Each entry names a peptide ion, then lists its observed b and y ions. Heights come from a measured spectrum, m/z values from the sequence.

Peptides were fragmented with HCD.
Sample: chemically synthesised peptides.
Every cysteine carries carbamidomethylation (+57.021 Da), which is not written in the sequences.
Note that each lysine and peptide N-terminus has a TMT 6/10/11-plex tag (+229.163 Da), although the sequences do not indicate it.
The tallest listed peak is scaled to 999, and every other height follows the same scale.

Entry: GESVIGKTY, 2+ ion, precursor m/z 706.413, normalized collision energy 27
(287.19,120) b1
(416.23,589) b2
(503.27,340) b3
(565.35,989) b7++
(602.33,749) b4
(615.88,999) b8++
(640.39,130) y3
(715.42,829) b5
(772.44,200) b6
(810.49,679) y5
(909.56,160) y6
(996.59,470) y7
(1125.64,110) y8

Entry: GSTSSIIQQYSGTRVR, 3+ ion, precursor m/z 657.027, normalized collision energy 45
(175.12,470) y1
(274.19,70) y2
(287.19,80) b1
(374.22,100) b2
(475.27,140) b3
(562.30,330) b4
(588.36,20) y5
(604.33,30) y10++
(649.34,999) b5
(675.39,40) y6
(762.42,360) b6
(838.45,20) y7
(875.50,100) b7
(966.51,30) y8
(1094.57,30) y9
(1207.65,20) y10

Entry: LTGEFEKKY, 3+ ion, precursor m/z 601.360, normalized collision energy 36
(182.08,80) y1
(343.25,410) b1
(444.30,150) b2
(448.80,230) y3++
(501.32,80) b3
(513.32,100) y4++
(539.34,200) y2
(586.86,330) y5++
(630.37,320) b4
(632.37,170) b7++
(651.38,40) y6++
(679.89,320) y7++
(730.41,999) y8++
(777.43,110) b5
(811.00,30) b8++
(896.60,60) y3
(906.48,230) b6
(1025.64,60) y4
(1172.71,60) y5

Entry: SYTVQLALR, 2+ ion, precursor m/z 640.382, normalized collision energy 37
(175.12,999) y1
(288.20,110) y2
(317.20,270) b1
(359.24,40) y3
(480.27,120) b2
(581.31,360) b3
(600.38,100) y5
(680.38,500) b4
(699.45,130) y6
(800.50,300) y7
(808.44,829) b5
(921.52,300) b6
(963.56,230) y8
(992.56,370) b7
(1105.65,150) b8

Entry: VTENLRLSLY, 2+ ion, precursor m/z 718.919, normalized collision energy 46
(182.08,100) y1
(295.17,60) y2
(329.24,420) b1
(430.29,300) b2
(471.78,140) b6++
(528.32,10) b7++
(559.33,609) b3
(571.84,30) b8++
(651.38,80) y5
(673.37,999) b4
(764.47,60) y6
(786.46,300) b5
(878.51,130) y7
(942.56,10) b6
(1007.55,40) y8
(1108.60,110) y9